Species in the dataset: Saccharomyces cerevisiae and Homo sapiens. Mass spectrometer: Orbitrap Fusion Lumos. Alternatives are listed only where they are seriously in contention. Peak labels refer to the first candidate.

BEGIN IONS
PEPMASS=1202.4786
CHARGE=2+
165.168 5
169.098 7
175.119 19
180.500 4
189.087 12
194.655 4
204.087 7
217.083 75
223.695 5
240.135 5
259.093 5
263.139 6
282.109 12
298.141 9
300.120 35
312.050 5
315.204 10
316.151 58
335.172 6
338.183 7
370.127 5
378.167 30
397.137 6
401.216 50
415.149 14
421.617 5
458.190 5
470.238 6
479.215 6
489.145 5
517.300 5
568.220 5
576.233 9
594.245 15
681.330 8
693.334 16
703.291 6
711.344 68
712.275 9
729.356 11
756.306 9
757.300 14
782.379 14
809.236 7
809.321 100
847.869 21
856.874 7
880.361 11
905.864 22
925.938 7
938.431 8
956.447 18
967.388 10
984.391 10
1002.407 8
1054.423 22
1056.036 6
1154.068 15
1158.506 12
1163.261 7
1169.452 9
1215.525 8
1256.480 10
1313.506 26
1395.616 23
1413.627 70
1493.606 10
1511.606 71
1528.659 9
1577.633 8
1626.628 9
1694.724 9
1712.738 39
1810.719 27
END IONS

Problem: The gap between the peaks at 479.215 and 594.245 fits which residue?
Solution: The residue matching the gap of 115.030 is aspartate (D), residue mass 115.027.

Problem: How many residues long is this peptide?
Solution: 23 residues in total.

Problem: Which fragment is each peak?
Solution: 175.119 -> y1 +R, 401.216 -> y3 +PE, 568.220 -> y4 +S(+79.97), 712.275 -> y6 +GS, 809.321 -> y7 +P, 880.361 -> y8 +A, 967.388 -> y9 +S, 1054.423 -> y10 +S, 1169.452 -> y11 +D, 1256.480 -> y12 +S, 1313.506 -> y13 +G, 1511.606 -> y15 +PT, 756.306 -> y15^2+, 1626.628 -> y16 +D, 1810.719 -> y18 +PS, 905.864 -> y18^2+, 217.083 -> b2 +SE, 316.151 -> b3 +V, 479.215 -> b4 +Y, 594.245 -> b5 +D, 470.238 -> y4-98, 711.344 -> y7-98, 782.379 -> y8-98, 956.447 -> y10-98, 1158.506 -> y12-98, 1215.525 -> y13-98, 1413.627 -> y15-98, 1493.606 -> y15-18, 1528.659 -> y16-98, 1712.738 -> y18-98, 856.874 -> y18-98^2+, 298.141 -> b3-18, 576.233 -> b5-18, 1577.633 -> b16-18, 189.087 -> a2, 169.098 -> int(AP), 263.139 -> int(VY), 282.109 -> int(DPS-18), 300.120 -> int(DPS), 378.167 -> int(VYD), 415.149 -> int(DPSD), 458.190 -> int(PTGSD)

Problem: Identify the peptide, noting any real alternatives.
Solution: SEVYDPSDPTGSDSSAPGSS(+79.97)PER (prob. 98%)

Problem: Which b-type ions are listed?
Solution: b2, b3, b4 and b5.